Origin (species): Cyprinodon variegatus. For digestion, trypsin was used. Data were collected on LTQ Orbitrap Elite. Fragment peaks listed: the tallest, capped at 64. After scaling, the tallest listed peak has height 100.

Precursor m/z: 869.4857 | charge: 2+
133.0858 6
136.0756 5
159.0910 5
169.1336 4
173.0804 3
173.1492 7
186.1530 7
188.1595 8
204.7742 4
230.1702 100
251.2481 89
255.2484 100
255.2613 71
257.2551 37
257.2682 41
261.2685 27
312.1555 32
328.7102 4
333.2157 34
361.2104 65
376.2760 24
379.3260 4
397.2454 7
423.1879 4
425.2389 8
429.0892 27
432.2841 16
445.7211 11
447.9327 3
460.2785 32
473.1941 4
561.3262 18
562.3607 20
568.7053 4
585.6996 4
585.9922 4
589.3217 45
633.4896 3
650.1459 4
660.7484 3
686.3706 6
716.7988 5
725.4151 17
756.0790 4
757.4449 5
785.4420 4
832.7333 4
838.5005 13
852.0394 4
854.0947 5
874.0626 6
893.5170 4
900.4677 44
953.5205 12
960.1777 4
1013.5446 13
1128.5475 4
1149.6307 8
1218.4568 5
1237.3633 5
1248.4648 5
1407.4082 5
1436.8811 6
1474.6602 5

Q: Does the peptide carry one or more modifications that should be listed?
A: Yes, record a TMT 6/10/11-plex tag on the N-terminus and a TMT 6/10/11-plex tag on K10.

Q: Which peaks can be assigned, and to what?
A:
y1 +K(+229.16): 376.2760
y2 +W: 562.3607
y3 +Y: 725.4151
y4 +L: 838.5005
y5 +D: 953.5205
b1 +(+229.16)-M: 361.2104
b2 +V: 460.2785
b3 +E: 589.3217
b4 +P: 686.3706
b5 +V: 785.4420
b6 +D: 900.4677
b7 +L: 1013.5446
a1: 333.2157
a2: 432.2841
a3: 561.3262
a5: 757.4449
int(PVD): 312.1555
int(VEPV): 425.2389
immonium Y: 136.0756
immonium W: 159.0910
intact tag: 230.1702

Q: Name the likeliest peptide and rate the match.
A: (+229.16)-MVEPVDLYWK(+229.16)
Certainty: 99%

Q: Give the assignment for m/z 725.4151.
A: The peak at m/z 725.4151 belongs to y3, i.e. the last 3 residues (YWK), charge 1+.

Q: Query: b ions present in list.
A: b1, b2, b3, b4, b5, b6 and b7.

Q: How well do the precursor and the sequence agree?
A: Calc. m/z 869.4861, error -0.5 ppm.

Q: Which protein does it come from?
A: Methanethiol oxidase (A0A3Q2CXJ8), residues 120 to 129.